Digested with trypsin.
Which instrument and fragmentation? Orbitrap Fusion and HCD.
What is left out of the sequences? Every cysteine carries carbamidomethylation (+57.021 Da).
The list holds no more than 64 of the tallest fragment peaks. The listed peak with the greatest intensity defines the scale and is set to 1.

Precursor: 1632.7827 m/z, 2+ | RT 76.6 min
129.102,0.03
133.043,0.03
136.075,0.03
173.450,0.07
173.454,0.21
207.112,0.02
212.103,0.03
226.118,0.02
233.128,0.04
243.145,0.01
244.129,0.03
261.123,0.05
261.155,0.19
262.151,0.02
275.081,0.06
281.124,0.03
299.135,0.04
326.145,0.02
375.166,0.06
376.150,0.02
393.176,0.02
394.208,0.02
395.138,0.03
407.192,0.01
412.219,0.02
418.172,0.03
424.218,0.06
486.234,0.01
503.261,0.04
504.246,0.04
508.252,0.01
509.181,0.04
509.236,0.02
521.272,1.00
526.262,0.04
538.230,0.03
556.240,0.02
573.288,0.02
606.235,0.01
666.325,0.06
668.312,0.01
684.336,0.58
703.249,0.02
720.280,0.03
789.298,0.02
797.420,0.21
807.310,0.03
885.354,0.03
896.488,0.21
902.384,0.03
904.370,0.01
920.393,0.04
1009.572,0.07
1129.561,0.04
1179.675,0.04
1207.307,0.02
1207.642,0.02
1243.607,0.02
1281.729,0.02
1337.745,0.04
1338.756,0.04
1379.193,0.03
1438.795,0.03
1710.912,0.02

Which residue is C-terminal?
K, that is, lysine.

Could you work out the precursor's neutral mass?
In daltons, 3263.551, from (m/z − 1.00728) × 2.

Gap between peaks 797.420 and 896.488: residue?
The observed gap, 99.068, agrees with the residue mass of valine (V), 99.068.

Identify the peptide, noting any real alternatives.
- SFCNPNSINSSSLM[+15.9949]GDVTGTGLIVIYPYNK	confident

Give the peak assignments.
| m/z | ion |
|---|---|
| 129.102 | y1-H2O |
| 133.043 | imm C(cam) |
| 136.075 | imm Y |
| 207.112 | a2 |
| 212.103 | internal NP |
| 233.128 | internal YP-CO |
| 243.145 | y2-H2O |
| 244.129 | y2-NH3 |
| 261.123 | internal YP |
| 261.155 | y2 |
| 275.081 | internal CN |
| 281.124 | internal PNS-H2O |
| 299.135 | internal PNS |
| 326.145 | internal NPN |
| 375.166 | internal PYN |
| 376.150 | internal NSSS |
| 395.138 | b3 |
| 407.192 | y3-NH3 |
| 412.219 | internal PNSI |
| 424.218 | y3 |
| 503.261 | y4-H2O |
| 504.246 | y4-NH3 |
| 509.181 | b4 |
| 521.272 | y4 |
| 526.262 | internal PNSIN |
| 538.230 | internal YPYN |
| 606.235 | b5 |
| 684.336 | y5 |
| 703.249 | b6-NH3 |
| 720.280 | b6 |
| 789.298 | b7-H2O |
| 797.420 | y6 |
| 807.310 | b7 |
| 896.488 | y7 |
| 902.384 | b8-H2O |
| 920.393 | b8 |
| 1009.572 | y8 |
| 1179.675 | y10 |
| 1337.745 | y12 |
| 1338.756 | y12 isotope |
| 1438.795 | y13 |

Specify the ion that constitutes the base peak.
m/z 521.272 is identified as y4, representing the last 4 residues (PYNK), charge 1+.

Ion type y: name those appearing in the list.
y2, y3, y4, y5, y6, y7, y8, y10, y12 and y13.

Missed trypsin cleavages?
Missed sites: 0.